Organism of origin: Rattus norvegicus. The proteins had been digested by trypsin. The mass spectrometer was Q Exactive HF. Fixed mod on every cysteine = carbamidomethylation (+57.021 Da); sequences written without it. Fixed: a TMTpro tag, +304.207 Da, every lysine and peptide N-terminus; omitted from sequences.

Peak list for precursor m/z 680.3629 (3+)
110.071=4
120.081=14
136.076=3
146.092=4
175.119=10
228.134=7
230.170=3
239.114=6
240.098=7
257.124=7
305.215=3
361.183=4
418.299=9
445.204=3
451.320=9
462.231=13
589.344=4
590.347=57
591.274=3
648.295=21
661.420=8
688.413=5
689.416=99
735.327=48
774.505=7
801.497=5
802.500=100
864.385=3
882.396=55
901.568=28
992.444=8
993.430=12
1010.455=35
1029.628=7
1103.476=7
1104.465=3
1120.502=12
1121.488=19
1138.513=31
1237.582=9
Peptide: IGDVLVQQFSGETGER
Estimated probability: 0.99
Alternative assignments: none
Chemical formula: C82[13C]7H144N22[15N]2O30
Calculated monoisotopic mass: 2038.0656 Da
Mass error: +0.6 ppm
Explained intensity: 91%
Cleavages seen: 13 of 15
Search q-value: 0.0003
Precursor neutral mass: 2038.067 Da
Residues whose order the peaks leave open: G2-D3, G14-E15
Peak identities: [(120.081, "imm(F)"), (175.119, "y1"), (228.134, "internal VQ"), (257.124, "internal QQ"), (305.215, "tag ion"), (361.183, "y3"), (418.299, "b1"), (445.204, "y4-NH3"), (462.231, "y4"), (590.347, "b3"), (591.274, "y5"), (648.295, "y6"), (661.420, "a4"), (689.416, "b4"), (735.327, "y7"), (774.505, "a5"), (802.500, "b5"), (864.385, "y8-H2O"), (882.396, "y8"), (901.568, "b6"), (992.444, "y9-H2O"), (993.430, "y9-NH3"), (1010.455, "y9"), (1029.628, "b7"), (1120.502, "y10-H2O"), (1121.488, "y10-NH3"), (1138.513, "y10"), (1237.582, "y11")]